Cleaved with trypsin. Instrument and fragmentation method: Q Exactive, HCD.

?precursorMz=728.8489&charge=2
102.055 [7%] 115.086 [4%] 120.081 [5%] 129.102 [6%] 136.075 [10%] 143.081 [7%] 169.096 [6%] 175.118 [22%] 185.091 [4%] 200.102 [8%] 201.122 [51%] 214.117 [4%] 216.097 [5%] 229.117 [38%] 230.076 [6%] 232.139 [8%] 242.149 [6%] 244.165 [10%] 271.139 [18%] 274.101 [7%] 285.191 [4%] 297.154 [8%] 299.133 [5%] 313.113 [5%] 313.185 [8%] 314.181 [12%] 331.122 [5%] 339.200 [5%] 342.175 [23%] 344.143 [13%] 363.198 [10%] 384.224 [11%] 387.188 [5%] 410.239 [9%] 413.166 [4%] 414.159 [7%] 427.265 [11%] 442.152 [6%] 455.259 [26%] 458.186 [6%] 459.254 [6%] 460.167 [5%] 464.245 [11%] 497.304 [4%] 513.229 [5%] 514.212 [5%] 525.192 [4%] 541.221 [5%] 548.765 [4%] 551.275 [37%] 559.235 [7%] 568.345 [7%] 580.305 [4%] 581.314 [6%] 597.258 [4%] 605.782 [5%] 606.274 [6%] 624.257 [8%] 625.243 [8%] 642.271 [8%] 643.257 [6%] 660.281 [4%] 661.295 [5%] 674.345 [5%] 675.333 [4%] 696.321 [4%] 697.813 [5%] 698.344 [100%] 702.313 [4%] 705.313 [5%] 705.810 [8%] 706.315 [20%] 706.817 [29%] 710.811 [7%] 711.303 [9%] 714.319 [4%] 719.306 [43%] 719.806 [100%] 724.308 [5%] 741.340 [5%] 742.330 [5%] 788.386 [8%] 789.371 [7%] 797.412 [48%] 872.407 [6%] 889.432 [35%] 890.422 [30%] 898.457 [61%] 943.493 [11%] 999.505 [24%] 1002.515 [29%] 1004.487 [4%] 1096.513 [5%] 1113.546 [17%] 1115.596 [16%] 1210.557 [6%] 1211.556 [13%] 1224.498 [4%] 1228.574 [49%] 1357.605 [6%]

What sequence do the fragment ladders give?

The precursor ion (m/z 728.8489, charge 2+) has a neutral mass of 1455.683 Da.

Stepping through the y ions from the C-terminus, beginning from water plus a proton (19.018):
y1 175.118: +156.100 = R
y3 363.198: +188.080 = tentatively G + M, or S + T, order unknown
y4 464.245: +101.047 = T
y5 551.275: +87.030 = S
y6 698.344: +147.069 = F
y7 797.412: +99.068 = V
y8 898.457: +101.045 = T
y9 999.505: +101.048 = T
y10 1113.546: +114.041 = N
y11 1228.574: +115.028 = D
y12 1357.605: +129.031 = E
End of the y ladder to MH+: 99.09 = V

b-ion series, N-terminus onward, starting at 1.007 (a proton):
b2 229.117: +228.110 = tentatively D + L/I, or E + V, or M + P, order unknown
b3 344.143: +115.026 = D
b4 458.186: +114.043 = N
b5 559.235: +101.049 = T
b6 660.281: +101.046 = T

Putting the steps together: VEDNTTVFST(188.080 Da)R. This is not a full sequence.

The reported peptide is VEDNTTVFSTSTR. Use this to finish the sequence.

- ST: calculated 188.080, observed 188.080
The whole peptide comes to 1455.684 Da, against 1455.683 measured.

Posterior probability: 99%
Explained peaks: 175.118 [y1], 363.198 [y3], 464.245 [y4], 551.275 [y5], 698.344 [y6], 797.412 [y7], 898.457 [y8], 999.505 [y9], 1113.546 [y10], 1228.574 [y11], 1357.605 [y12], 229.117 [b2], 344.143 [b3], 458.186 [b4], 559.235 [b5], 660.281 [b6], 1096.513 [y10-17], 548.765 [y10-17^2], 1210.557 [y11-18], 1211.556 [y11-17], 605.782 [y11-18^2], 606.274 [y11-17^2], 541.221 [b5-18], 642.271 [b6-18], 643.257 [b6-17], 741.340 [b7-18], 201.122 [a2], 216.097 [int. NT], 230.076 [int. DN], 313.113 [int. DNT-18], 331.122 [int. DNT], 460.167 [int. EDNT], 102.055 [E immonium], 120.081 [F immonium]
Probably mixed in: AAAGALITNTNSQPK [z=2] - 143.081 [b2], 214.117 [b3], 244.165 [y2], 271.139 [b4], 342.175 [b5], 455.259 [b6], 459.254 [y4], 568.345 [b7], 674.345 [y6], 788.386 [y7], 889.432 [y8], 1002.515 [y9], 1115.596 [y10]